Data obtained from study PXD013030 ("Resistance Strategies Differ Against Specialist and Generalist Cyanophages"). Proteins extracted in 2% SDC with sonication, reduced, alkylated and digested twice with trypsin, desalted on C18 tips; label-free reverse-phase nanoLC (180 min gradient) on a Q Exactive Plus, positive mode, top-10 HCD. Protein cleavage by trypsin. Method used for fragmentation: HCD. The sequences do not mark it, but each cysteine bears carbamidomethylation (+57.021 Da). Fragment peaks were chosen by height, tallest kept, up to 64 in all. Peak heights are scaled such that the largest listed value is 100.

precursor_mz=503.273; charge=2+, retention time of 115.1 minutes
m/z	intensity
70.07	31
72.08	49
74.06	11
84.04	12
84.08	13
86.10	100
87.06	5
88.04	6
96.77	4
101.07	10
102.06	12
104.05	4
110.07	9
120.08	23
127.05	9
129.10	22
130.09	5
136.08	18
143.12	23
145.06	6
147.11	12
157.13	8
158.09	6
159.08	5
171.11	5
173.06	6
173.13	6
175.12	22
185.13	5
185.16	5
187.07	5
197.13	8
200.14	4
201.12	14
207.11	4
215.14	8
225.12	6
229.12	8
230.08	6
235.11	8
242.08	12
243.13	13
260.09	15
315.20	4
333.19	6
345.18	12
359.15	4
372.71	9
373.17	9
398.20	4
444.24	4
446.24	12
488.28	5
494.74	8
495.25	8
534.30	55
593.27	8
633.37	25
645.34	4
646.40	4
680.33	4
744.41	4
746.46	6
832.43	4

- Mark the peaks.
  175.12 [y1] | 534.30 [y4] | 633.37 [y5] | 746.46 [y6] | 145.06 [b2] | 260.09 [b3] | 373.17 [b4] | 158.09 [y1-NH3] | 127.05 [b2-H2O] | 242.08 [b3-H2O] | 345.18 [a4] | 197.13 [internal VP] | 201.12 [internal DI-CO] | 229.12 [internal DI] | 70.07 [Imm-P] | 72.08 [Imm-V] | 86.10 [Imm-L/I] | 88.04 [Imm-D] | 136.08 [Imm-Y]

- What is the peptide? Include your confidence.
  1. GSDIVPYVR	99%

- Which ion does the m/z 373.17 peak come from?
  The identity of the m/z 373.17 peak is b4: the first 4 residues (GSDI), charge 1+.